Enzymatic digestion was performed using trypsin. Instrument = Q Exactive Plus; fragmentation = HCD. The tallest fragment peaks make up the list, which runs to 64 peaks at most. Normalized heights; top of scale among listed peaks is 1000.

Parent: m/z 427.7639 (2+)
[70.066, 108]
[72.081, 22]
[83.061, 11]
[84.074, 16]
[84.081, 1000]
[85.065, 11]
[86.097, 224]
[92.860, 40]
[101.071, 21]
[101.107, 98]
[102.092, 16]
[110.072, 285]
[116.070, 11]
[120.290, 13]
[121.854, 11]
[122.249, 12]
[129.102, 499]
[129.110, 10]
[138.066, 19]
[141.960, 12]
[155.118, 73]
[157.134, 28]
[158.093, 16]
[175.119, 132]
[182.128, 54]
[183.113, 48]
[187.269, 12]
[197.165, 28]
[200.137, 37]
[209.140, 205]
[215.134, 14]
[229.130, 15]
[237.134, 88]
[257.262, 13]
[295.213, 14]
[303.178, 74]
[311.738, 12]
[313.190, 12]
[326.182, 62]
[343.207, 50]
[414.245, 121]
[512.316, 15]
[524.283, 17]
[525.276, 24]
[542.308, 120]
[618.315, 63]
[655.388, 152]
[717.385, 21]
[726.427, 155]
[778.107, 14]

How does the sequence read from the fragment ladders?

Taking the precursor at m/z 427.7639 with its charge of 2+, we get a neutral mass of 853.513 Da.

Reading the y ions from the C-terminus, with water plus a proton (19.018) as the start:
y1 175.119: +156.101 = R
y3 343.207: +168.088 = maybe A + P; order not shown
y4 414.245: +71.038 = A
y5 542.308: +128.063 = Q
y6 655.388: +113.080 = L/I
y7 726.427: +71.039 = A
MH+ minus the last y ion: 128.09 = K

Take a proton (1.007) as the start and read the b series from the N-terminus:
b2 200.137: +199.130 = maybe A + K; order not shown
b(n) 512.316: +312.179 = a gap, left open
Subtract the last b ion from the whole peptide (MH+, less water): 324.19 = a gap, left open

The steps fix KALQA<gap 168.088>R, where a mass stands for residues that they leave open. L stands for leucine or isoleucine, which have the same mass.

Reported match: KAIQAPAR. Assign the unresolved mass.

The gap of 168.088 is PA, calculated 168.090.
Total: 853.513 Da calculated, 853.513 Da from the precursor.

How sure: very strong, 99%
Peak assignments: 70.066 = immonium P, 84.081 = immonium K-NH3, 86.097 = immonium L/I, 101.071 = immonium Q, 101.107 = a1, 158.093 = y1-NH3, 175.119 = y1, 182.128 = b2-H2O, 183.113 = b2-NH3, 200.137 = b2, 229.130 = y2-NH3, 295.213 = b3-H2O, 326.182 = y3-NH3, 343.207 = y3, 414.245 = y4, 512.316 = b5, 525.276 = y5-NH3, 542.308 = y5, 655.388 = y6, 726.427 = y7